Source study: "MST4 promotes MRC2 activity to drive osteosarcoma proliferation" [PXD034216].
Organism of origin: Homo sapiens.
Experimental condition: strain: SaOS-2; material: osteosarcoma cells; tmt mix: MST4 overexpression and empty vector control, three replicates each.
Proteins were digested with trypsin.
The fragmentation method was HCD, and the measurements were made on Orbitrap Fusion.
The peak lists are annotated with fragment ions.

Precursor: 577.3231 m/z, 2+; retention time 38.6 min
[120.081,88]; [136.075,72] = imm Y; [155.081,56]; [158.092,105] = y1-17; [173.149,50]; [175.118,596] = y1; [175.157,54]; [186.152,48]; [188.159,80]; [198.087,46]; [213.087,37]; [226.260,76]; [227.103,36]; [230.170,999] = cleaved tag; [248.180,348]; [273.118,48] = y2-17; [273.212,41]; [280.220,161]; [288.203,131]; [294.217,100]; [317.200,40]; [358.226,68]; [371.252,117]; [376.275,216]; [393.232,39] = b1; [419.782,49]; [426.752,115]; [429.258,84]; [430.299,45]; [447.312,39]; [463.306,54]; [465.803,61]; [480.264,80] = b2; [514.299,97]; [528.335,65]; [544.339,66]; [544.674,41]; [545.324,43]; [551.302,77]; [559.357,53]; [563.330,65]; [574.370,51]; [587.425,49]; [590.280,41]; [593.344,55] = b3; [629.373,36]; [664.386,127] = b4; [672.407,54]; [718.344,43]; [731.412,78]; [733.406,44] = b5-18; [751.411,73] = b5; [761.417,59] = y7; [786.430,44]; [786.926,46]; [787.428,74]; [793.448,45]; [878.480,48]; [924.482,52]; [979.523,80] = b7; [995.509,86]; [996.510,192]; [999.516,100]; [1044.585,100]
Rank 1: (+229.16)-YSLASLDR
Conf.: 98%
Other possibilities: none
Modified residues: a TMT 6/10/11-plex tag on the N-terminus
Theoretical neutral mass: 1152.6342 Da
Error: -2.2 ppm
Matched intensity: 38%
Cleavages seen: 6 of 7
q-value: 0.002
Neutral mass: 1152.632 Da